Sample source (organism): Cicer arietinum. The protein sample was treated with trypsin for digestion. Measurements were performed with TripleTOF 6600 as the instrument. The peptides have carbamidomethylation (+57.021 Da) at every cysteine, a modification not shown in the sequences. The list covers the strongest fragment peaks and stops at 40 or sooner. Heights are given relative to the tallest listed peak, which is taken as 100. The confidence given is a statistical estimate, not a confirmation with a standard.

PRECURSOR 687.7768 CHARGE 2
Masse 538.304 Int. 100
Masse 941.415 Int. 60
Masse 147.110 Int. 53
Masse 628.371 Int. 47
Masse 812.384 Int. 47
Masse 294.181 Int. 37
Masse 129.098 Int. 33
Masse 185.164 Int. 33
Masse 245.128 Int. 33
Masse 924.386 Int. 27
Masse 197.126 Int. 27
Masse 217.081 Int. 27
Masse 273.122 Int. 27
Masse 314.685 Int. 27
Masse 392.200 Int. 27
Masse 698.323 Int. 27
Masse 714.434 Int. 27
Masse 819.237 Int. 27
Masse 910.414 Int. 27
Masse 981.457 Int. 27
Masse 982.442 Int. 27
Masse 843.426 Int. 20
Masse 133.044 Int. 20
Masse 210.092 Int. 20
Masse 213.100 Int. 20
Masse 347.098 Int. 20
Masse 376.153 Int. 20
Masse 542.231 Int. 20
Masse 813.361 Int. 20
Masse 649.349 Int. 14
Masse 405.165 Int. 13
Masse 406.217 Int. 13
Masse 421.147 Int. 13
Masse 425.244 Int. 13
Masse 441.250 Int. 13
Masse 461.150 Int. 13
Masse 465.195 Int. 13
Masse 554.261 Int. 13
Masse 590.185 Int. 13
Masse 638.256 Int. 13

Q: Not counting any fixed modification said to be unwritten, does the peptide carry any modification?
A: Modifications to report: none.

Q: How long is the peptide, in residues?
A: Peptide length = 11 residues.

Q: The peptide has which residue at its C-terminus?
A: K = lysine.

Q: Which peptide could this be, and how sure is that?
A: ESGCENCPFFK
Confidence in the match: 0.99

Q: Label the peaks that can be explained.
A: y1 at 147.110, y2 at 294.181, y3 at 441.250, y4 at 538.304, y5 at 698.323, y6 at 812.384, y7 at 941.415, b2 at 217.081, y7-NH3 at 924.386, y8-H2O 2+ at 542.231, b7-H2O at 819.237, internal PF at 245.128, Imm-C(cam) at 133.044

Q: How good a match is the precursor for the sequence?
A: Taking 687.7763 as the calculated m/z, the error equals +0.7 ppm.

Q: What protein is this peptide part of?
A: Transcription elongation factor SPT4 homolog (LOC101489315, A0A1S2YBY1), residues 34 to 44.